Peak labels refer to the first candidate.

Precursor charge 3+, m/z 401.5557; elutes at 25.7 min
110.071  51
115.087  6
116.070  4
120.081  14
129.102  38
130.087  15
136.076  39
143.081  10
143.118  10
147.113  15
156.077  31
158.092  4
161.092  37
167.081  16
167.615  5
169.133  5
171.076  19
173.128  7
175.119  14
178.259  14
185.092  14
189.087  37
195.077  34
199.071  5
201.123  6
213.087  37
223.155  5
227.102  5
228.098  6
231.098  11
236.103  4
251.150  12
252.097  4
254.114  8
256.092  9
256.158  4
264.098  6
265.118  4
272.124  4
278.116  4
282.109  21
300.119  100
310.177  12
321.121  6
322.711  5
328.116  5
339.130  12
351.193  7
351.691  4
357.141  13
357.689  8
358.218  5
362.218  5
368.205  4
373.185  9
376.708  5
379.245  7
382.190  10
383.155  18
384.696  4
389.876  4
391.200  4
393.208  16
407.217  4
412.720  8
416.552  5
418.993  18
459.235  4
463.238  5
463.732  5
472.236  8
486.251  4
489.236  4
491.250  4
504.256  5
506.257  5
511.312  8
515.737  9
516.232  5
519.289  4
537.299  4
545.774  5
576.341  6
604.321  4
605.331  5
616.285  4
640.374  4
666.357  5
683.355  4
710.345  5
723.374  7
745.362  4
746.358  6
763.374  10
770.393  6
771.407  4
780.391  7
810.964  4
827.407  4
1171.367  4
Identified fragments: 110.071: H immonium; 136.076: Y immonium; 129.102: y1-H2O; 130.087: y1-NH3; 147.113: y1; 310.177: y2; 382.190: b7-NH3 2+; 763.374: b7-NH3; 472.236: y8-H2O 2+; 723.374: y6; 780.391: b7; 379.245: b3; 362.218: b3-NH3; 666.357: b6; 537.299: y4; 519.289: y4-H2O
Call: KIHTGENLYK
Confidence: secure
Modifications: none; Calculated mass: 1201.6455 Da; Error: -0.2 ppm; Cleavages seen: 6 of 9; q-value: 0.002; Protein match: Zinc finger protein 267 (ZNF267, Q14586); Location: 512-521; Protein's organism: Homo sapiens; Neutral mass: 1201.645 Da; Order not shown by the fragments: K1-H3, G5-E6

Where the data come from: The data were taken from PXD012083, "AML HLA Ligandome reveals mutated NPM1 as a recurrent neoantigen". The biological material was derived from Homo sapiens. The sample: clinical group: acute myeloid leukemia; extract: HLA-bound peptides (immunoprecipitation). Enzyme field: none; sample not digested. Fragmentation: HCD.